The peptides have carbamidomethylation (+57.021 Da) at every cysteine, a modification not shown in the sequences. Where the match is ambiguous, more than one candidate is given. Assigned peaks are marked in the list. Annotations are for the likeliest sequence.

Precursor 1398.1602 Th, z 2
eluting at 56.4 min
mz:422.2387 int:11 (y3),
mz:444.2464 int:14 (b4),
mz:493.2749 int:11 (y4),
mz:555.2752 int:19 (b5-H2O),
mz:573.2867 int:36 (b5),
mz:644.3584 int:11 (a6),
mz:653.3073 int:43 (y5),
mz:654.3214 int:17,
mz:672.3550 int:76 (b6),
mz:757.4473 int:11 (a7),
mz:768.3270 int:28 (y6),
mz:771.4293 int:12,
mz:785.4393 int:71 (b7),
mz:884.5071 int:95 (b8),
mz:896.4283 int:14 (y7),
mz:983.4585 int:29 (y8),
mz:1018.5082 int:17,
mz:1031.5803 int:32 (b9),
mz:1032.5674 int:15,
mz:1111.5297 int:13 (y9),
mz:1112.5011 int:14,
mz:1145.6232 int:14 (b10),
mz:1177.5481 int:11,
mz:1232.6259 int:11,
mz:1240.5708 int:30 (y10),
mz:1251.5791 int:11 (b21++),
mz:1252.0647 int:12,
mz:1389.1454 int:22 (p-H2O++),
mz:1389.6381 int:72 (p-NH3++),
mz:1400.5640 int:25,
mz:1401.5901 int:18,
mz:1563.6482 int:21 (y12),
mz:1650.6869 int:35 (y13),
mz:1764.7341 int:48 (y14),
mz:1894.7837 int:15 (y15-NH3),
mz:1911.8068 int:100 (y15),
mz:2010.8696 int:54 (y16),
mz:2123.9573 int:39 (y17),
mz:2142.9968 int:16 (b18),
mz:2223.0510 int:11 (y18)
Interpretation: LSDKEVLVFNSYCEQSKDCAQFK (prob. 0.99)
PTMs: only the fixed ones
Mass error: +4.2 ppm
Explained intensity: 87%
Bond coverage: 17 of 22

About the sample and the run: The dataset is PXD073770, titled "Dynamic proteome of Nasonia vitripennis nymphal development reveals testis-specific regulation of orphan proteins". Material from Nasonia vitripennis was analysed. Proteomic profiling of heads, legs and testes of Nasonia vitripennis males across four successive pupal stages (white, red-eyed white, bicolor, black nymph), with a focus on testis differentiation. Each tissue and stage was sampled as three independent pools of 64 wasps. The digest was prepared with trypsin. The spectra were recorded on Q Exactive HF.